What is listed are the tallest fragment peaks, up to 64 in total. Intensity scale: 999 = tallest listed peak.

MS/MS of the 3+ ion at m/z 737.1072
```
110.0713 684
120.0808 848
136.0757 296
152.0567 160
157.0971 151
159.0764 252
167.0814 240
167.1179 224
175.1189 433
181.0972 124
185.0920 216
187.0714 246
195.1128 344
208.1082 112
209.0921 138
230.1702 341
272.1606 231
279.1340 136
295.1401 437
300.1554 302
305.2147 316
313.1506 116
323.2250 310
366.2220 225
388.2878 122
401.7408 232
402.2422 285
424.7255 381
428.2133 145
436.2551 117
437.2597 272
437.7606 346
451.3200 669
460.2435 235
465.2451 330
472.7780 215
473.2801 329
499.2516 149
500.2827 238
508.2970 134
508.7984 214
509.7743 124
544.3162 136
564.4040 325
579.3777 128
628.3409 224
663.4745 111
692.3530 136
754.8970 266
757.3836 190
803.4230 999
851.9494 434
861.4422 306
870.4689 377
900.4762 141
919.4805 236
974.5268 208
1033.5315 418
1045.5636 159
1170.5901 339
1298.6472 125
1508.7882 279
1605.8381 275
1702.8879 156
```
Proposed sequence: [TMTpro]-ADNSVGAVASSAVLVIK[TMTpro]
Reliability: 0.90
Mass error: +1.0 ppm; Cleavages seen: 5 of 16; Species: Homo sapiens
Matched peaks: 305.2147 cleaved tag, 451.3200 y1, 564.4040 y2, 663.4745 y3, 692.3530 b4, 919.4805 b7

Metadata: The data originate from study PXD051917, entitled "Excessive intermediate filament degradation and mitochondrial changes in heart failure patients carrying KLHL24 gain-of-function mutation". Organism of origin: Homo sapiens. The enzyme used for digestion was trypsin. Spectra were recorded on Orbitrap Exploris 480 using HCD fragmentation.